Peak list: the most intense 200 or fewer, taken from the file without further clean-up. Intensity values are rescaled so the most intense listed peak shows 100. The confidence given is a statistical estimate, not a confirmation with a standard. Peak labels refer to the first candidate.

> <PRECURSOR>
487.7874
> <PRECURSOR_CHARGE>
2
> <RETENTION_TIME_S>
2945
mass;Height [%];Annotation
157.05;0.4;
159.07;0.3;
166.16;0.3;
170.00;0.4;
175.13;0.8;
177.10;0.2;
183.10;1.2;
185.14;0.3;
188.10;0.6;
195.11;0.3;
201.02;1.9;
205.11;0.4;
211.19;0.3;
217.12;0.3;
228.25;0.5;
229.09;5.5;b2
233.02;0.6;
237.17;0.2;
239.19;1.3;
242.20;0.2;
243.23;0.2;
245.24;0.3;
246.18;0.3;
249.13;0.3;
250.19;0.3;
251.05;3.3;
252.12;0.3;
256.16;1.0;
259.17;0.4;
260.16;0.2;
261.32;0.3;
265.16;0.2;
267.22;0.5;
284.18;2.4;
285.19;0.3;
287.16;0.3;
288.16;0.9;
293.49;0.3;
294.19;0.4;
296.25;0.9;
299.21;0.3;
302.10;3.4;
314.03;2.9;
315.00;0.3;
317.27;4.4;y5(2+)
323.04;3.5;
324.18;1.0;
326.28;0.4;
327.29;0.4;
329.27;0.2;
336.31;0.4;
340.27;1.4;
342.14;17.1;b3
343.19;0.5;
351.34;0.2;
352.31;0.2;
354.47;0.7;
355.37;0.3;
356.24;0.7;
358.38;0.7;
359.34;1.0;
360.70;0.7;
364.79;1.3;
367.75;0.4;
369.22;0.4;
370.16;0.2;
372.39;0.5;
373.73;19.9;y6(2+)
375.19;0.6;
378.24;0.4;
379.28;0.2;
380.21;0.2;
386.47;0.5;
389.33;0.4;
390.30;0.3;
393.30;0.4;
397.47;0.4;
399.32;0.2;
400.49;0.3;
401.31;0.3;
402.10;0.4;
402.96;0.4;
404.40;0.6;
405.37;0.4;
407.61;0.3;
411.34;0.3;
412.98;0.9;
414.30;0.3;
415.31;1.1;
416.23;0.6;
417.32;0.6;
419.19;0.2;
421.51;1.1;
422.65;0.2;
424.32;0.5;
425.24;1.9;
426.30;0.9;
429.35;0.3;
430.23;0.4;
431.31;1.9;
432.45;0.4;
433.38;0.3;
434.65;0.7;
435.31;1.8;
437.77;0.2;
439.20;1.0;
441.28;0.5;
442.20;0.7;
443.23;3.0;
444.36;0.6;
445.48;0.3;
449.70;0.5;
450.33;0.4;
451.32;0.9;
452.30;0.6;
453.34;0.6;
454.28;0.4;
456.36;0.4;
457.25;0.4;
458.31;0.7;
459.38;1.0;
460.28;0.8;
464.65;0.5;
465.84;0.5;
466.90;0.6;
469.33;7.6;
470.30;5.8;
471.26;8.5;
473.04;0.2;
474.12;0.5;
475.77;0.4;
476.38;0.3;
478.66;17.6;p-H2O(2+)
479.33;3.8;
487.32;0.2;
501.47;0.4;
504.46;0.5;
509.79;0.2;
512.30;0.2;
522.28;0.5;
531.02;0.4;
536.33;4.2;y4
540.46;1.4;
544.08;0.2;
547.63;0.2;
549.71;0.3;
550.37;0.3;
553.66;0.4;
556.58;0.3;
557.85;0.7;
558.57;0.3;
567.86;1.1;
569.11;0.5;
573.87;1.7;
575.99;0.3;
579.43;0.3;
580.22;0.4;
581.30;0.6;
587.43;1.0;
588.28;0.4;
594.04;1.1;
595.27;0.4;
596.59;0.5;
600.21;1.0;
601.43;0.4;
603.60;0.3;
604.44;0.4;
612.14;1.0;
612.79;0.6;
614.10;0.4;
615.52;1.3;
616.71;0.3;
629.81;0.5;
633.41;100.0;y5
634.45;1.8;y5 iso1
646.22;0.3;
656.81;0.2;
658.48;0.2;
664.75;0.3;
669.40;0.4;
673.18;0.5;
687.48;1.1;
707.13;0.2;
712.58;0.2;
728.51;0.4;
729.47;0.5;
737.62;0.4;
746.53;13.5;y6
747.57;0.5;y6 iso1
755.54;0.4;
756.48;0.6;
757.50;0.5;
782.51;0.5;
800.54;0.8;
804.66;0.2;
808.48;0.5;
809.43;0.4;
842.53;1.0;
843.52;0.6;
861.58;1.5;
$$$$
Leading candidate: LDIPTFLR
Confidence: confident
Alternatives: none
Formula: C46H75N11O12
Calculated mass: 973.5597 Da
Share of listed intensity explained: 57%
Bond coverage: 3 of 7
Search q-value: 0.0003
Taxon: Bacillus subtilis
Observed mass: 973.560 Da
Order taken from the database: L1-D2, T5-R8

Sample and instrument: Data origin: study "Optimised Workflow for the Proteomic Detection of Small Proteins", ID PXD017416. In terms of species, the sample is from Bacillus subtilis subsp. subtilis str. 168. Experimental condition: strain: 168 trp+; material: cells (intracellular proteins); extract: Arg-C digest; method: LTQ Orbitrap Elite, CID. Fragmentation used: CID. Fragments were measured at unit resolution, so match them within 0.5 m/z.